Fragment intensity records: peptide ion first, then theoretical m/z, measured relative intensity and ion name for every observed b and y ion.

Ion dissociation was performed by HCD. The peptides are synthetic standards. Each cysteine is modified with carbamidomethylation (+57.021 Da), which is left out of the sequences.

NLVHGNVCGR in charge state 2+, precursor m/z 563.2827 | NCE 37
175.119 5 y1
228.134 44 b2
232.140 3 y2
327.203 14 b3
392.171 7 y3
400.185 84 y7++
449.719 9 y8++
464.262 3 b4
491.239 6 y4
506.261 1 y9++
521.283 1 b5
605.282 12 y5
635.326 1 b6
662.304 100 y6
734.394 1 b7
799.363 94 y7
898.431 29 y8
1011.515 1 y9

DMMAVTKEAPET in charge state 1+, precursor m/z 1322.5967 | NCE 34
247.075 31 b2
249.108 1 y2
346.161 19 y3
378.115 73 b3
449.152 100 b4
548.221 28 b5
649.268 15 b6
674.336 10 y6
775.383 7 y7
777.363 2 b7
874.452 1 y8
906.406 21 b8
977.443 13 b9

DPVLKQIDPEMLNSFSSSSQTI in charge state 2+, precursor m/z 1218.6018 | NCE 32
132.102 10 y1
213.087 17 b2
233.150 14 y2
312.155 100 b3
361.208 13 y3
425.239 59 b4
553.334 17 b5
633.824 10 b11++
681.393 54 b6
690.366 13 b12++
794.477 79 b7
909.504 87 b8
1135.599 10 b10
1266.640 12 b11
1379.724 9 b12

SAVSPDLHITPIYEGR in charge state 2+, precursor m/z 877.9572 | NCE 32
159.076 17 b2
175.119 8 y1
232.140 22 y2
258.145 28 b3
345.177 16 b4
361.183 5 y3
524.246 12 y4
543.291 17 y9++
557.257 3 b6
599.833 15 y10++
637.330 2 y5
657.346 2 y11++
670.341 6 b7
705.872 64 y12++
734.383 67 y6
749.388 36 y13++
798.923 8 y14++
807.400 25 b8
834.441 5 y15++
835.431 100 y7
920.484 14 b9
948.515 80 y8
1021.531 13 b10
1085.574 65 y9
1198.658 18 y10
1231.668 2 b12
1313.685 10 y11
1410.738 49 y12
1497.770 17 y13
1523.774 2 b14
1596.838 2 y14

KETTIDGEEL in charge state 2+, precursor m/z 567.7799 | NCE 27
132.102 51 y1
258.145 4 b2
261.145 16 y2
344.679 1 b6++
359.193 6 b3
373.190 1 b7++
390.187 1 y3
437.711 4 b8++
447.209 2 y4
460.240 7 b4
502.233 4 b9++
562.235 6 y5
573.324 30 b5
675.320 2 y6
688.351 31 b6
745.373 16 b7
776.367 2 y7
874.415 81 b8
1003.458 100 b9

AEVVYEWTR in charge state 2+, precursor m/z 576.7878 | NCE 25
175.119 3 y1
201.087 77 b2
276.167 5 y2
300.155 67 b3
377.680 4 y5++
399.224 16 b4
427.214 3 y6++
462.246 14 y3
476.748 10 y7++
541.269 1 y8++
562.287 3 b5
591.289 25 y4
691.330 1 b6
754.352 100 y5
853.420 65 y6
877.409 1 b7
952.489 41 y7
978.457 1 b8
1081.531 1 y8